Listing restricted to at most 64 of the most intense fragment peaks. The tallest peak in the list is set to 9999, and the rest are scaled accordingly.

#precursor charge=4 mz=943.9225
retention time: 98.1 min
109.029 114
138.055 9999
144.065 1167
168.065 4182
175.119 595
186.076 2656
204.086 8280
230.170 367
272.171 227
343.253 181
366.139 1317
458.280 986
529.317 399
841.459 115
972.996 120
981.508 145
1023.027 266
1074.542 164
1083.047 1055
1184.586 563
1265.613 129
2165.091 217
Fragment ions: [(175.119, "y1 +R"), (343.253, "b1 +[TMT6plex]-L"), (458.280, "b2 +D"), (529.317, "b3 +A"), (841.459, "b6 +PTN"), (138.055, "ox HexNAc fragment"), (144.065, "ox HexNAc fragment"), (168.065, "ox HexNAc-2H2O"), (186.076, "ox HexNAc-H2O"), (204.086, "ox HexNAc"), (366.139, "ox HexHexNAc"), (981.508, "Y0 2+"), (1083.047, "Y1 2+"), (1184.586, "Y2 2+"), (1265.613, "Y3 2+"), (2165.091, "Y1"), (230.170, "cleaved tag")]
Suggested sequence: [TMT6plex]-LDAPTNLQFVNETDR, glycosylated (about 1810 Da of glycan, composition uncertain), taking the precursor as the M+1 isotope peak 0.90

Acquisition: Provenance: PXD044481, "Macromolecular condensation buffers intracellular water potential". Source organism: Mus musculus. Primary mouse lung fibroblasts were adapted for two weeks to different temperatures and medium osmolarities to study proteome and phosphoproteome adaptation to changes in water potential. Ten samples (five conditions in duplicate) were TMT-labelled, pooled and fractionated. Sample details: material: primary lung fibroblasts; tmt channels: control, hypoosmotic, hyperosmotic, low temperature, high temperature (duplicates) mixed in one run. The protease here was trypsin. Spectra from Q Exactive, fragmentation method HCD.